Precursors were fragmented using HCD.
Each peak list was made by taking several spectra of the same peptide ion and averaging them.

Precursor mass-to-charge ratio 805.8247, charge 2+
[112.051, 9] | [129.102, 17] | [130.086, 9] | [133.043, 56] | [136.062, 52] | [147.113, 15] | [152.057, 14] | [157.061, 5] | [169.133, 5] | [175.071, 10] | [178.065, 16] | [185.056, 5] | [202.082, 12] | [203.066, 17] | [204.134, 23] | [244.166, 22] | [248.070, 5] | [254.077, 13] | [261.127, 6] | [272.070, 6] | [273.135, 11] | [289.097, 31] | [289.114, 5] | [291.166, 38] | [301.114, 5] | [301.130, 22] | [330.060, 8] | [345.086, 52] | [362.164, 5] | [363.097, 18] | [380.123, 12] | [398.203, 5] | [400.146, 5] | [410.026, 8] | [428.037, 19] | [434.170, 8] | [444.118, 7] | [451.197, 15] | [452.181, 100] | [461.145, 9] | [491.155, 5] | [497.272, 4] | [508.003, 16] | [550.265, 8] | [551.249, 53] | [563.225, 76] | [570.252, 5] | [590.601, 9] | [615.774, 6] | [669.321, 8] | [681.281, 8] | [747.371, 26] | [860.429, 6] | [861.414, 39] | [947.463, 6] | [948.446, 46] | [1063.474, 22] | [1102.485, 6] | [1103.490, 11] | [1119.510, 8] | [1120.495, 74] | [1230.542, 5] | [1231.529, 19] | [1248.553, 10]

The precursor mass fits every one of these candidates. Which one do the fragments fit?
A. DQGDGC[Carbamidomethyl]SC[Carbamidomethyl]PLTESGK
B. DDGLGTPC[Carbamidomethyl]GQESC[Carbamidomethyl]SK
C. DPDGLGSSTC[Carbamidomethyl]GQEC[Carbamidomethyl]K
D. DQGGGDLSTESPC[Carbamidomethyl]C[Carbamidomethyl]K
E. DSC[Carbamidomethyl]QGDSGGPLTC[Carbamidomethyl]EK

It is E, DSC[Carbamidomethyl]QGDSGGPLTC[Carbamidomethyl]EK. The number of matched b and y ions is 4 for A, 1 for B, 1 for C, 2 for D and 10 for E.

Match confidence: 0.99
Matched peaks: y1-H2O = 129.102, y1-NH3 = 130.086, immonium C(cam) = 133.043, y1 = 147.113, a2 = 175.071, b2-H2O = 185.056, int SGG = 202.082, b2 = 203.066, int QGD = 301.114, b3-H2O = 345.086, b3 = 363.097, int C[Carbamidomethyl]QGD = 461.145, b4 = 491.155, y12-H2O^2 = 615.774, y6 = 747.371, y8 = 861.414, y9 = 948.446, y10 = 1063.474, y11-H2O = 1102.485, y11 = 1120.495, y12-H2O = 1230.542, y12-NH3 = 1231.529, y12 = 1248.553